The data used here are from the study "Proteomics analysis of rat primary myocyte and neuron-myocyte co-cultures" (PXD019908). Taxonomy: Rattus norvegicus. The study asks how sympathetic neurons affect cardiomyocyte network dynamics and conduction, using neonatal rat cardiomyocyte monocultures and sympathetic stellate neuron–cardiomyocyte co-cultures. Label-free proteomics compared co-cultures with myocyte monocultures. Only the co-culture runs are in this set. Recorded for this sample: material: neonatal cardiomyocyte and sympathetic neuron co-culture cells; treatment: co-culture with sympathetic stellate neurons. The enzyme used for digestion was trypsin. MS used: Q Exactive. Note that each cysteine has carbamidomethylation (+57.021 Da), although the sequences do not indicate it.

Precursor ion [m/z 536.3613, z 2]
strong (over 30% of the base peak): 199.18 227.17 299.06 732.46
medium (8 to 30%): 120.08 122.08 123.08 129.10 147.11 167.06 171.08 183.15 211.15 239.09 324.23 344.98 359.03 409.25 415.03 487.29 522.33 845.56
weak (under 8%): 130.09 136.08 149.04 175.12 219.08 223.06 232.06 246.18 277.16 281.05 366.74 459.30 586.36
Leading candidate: LIIPIIYVK
Probability correct: 0.99
Mods: none
Chemical formula: C55H94N10O11
Calculated mass: 1070.7104 Da
Error: -2.2 ppm
Intensity explained: 56%
Backbone bonds with an ion: 6 of 8
From protein: Glycogen synthase kinase-3 alpha (Gsk3a, P18265)
Residues: 214-222
Organism: Rattus norvegicus
Order taken from the database: P4-I5
Fragment assignments:
147.11	y1
246.18	y2
409.25	y3
522.33	y4
732.46	y6
366.74	y6++
845.56	y7
227.17	b2
129.10	y1-H2O
130.09	y1-NH3
199.18	a2
183.15	int(IP-CO)
211.15	int(IP)
277.16	int(IY)
324.23	int(IIP)
487.29	int(PIIY)
586.36	int(PIIYV)
136.08	immonium Y